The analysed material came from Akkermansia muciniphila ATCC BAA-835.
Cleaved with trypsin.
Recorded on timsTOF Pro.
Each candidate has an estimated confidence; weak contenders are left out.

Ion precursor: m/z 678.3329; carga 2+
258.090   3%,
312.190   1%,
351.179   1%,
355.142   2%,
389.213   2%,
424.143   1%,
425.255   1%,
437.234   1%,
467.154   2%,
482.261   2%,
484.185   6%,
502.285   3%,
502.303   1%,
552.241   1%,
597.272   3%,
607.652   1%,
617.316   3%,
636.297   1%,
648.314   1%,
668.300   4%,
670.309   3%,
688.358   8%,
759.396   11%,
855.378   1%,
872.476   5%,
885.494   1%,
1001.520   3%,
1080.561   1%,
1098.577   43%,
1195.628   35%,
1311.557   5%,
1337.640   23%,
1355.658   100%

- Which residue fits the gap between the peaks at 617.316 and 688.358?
  gap=71.042; residue=alanine (A); residue mass=71.037

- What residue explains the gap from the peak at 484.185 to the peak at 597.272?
  Taking the difference yields 113.087, in agreement with leucine or isoleucine (L/I), residue mass 113.084.

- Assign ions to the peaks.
  258.090 = b2, 355.142 = b3, 389.213 = y3, 437.234 = PPEL internal, 482.261 = PELAA internal, 484.185 = b4, 502.303 = y4, 597.272 = b5, 617.316 = y5, 668.300 = b6, 688.358 = y6, 759.396 = y7, 872.476 = y8, 1001.520 = y9, 1080.561 = y10-H2O, 1098.577 = y10, 1195.628 = y11, 1355.658 = prec

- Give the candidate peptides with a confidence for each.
  * C[+57.0215]PPELAADLVDR | confident

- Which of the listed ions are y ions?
  y3, y4, y5, y6, y7, y8, y9, y10 and y11.

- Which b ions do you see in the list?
  b2, b3, b4, b5 and b6.